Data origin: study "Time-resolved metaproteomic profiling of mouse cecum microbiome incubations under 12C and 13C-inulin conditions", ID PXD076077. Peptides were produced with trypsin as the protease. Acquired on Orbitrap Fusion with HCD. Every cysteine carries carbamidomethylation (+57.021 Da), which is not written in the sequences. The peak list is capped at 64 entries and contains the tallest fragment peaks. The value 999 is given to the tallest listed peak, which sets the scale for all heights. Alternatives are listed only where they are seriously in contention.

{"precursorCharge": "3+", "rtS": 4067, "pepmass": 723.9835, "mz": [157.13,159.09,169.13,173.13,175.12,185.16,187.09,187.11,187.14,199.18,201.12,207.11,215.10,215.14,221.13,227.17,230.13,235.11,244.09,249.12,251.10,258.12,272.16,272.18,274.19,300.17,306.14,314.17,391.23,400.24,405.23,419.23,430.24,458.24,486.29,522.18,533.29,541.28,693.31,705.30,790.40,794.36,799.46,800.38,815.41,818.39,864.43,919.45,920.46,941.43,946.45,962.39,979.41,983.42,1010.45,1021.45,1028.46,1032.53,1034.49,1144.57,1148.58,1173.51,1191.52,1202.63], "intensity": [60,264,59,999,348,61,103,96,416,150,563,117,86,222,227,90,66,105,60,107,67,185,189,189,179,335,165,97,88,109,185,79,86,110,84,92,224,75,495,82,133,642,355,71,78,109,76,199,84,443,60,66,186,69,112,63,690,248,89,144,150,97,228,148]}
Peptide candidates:
#1 TVAWYDNEYSFTCQMVR (high)
Molecular formula: C96H136N24O30S2
Calculated mass: 2168.9296 Da
Matched intensity: 60%
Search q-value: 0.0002
Residues whose order the peaks leave open: T1-V2, Y5-E8
Interpreted peaks:
159.09,imm(W)
173.13,a2+
175.12,y1+
201.12,b2+
207.11,internal SF-CO
221.13,internal FT-CO
230.13,internal AW-CO
235.11,internal SF
244.09,internal NE
249.12,internal FT
251.10,internal YS
258.12,internal AW
272.16,b3+
274.19,y2+
405.23,y3+
430.24,a4+
458.24,b4+
522.18,internal YDNE
533.29,y4+
693.31,y5+
794.36,y6+
941.43,y7+
962.39,b8-NH3+
979.41,b8+
1010.45,y8-H2O+
1028.46,y8+
1173.51,y9-H2O+
1191.52,y9+